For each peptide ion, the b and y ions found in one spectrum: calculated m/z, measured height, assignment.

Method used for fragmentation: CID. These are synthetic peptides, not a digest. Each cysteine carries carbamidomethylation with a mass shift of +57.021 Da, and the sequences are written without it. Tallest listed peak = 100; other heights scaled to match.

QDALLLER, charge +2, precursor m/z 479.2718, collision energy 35
175.119 7 y1
244.093 9 b2
304.162 45 y2
315.130 7 b3
322.211 2 y5 2+
357.729 2 y6 2+
415.243 1 y7 2+
417.246 100 y3
428.214 9 b4
530.330 86 y4
541.298 5 b5
643.414 14 y5
654.382 2 b6
714.451 20 y6
783.425 2 b7
829.478 2 y7

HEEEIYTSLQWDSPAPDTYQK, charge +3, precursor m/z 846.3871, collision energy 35
267.109 1 b2
270.145 1 y4 2+
275.171 6 y2
319.643 1 b5 2+
327.658 1 y5 2+
396.151 2 b3
401.174 1 b6 2+
411.703 1 y7 2+
438.235 7 y3
451.698 2 b7 2+
460.230 18 y8 2+
495.214 3 b8 2+
503.746 27 y9 2+
525.194 4 b4
539.282 15 y4
551.756 3 b9 2+
561.259 3 y10 2+
615.786 6 b10 2+
638.278 19 b5
654.299 17 y11 2+
654.309 17 y5
708.825 31 b11 2+
718.328 15 y12 2+
751.362 100 y6
766.339 10 b12 2+
801.341 48 b6
809.855 94 b13 2+
818.386 16 y14 2+
822.399 11 y7
893.900 85 b15 2+
902.389 13 b7
919.452 70 y8
950.442 10 y16 2+
989.421 16 b8
999.939 7 b17 2+
1006.484 43 y9
1050.463 21 b18 2+
1071.505 1 y18 2+
1102.505 22 b9
1121.511 37 y10
1131.995 11 b19 2+
1196.024 43 b20 2+
1230.564 34 b10
1307.590 13 y11
1416.643 4 b11
1435.649 5 y12
1531.670 5 b12
1548.733 1 y13
1618.702 6 b13
1786.792 1 b15

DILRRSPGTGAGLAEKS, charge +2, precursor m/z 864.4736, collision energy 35
342.202 1 b3
363.187 1 y3
417.222 1 y9 2+
434.225 1 y4
448.259 1 b8 2+
494.259 1 y11 2+
498.303 4 b4
527.294 1 b10 2+
547.309 1 y5
562.812 1 b11 2+
591.323 1 b12 2+
604.330 2 y6
615.826 1 y13 2+
647.865 3 b13 2+
654.405 3 b5
675.367 2 y7
683.383 5 b14 2+
693.876 3 y14 2+
732.389 3 y8
741.437 3 b6
747.905 41 b15 2+
750.418 3 y15 2+
806.960 77 y16 2+
811.952 100 b16 2+
833.436 20 y9
838.489 3 b7
890.458 1 y10
895.511 1 b8
987.511 10 y11
996.559 1 b9
1053.580 1 b10
1074.543 5 y12
1124.617 1 b11
1181.639 1 b12
1230.644 3 y13
1294.723 1 b13
1365.760 1 b14
1386.745 1 y14
1494.802 1 b15

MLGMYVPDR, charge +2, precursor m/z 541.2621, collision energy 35
175.119 4 y1
245.132 21 b2
290.146 1 y2
302.153 16 b3
325.169 1 y5 2+
387.199 44 y3
419.200 2 y7 2+
433.194 22 b4
475.742 8 y8 2+
486.267 30 y4
596.257 18 b5
649.330 69 y5
695.326 32 b6
780.371 10 y6
792.378 1 b7
837.392 100 y7
907.405 2 b8
950.476 7 y8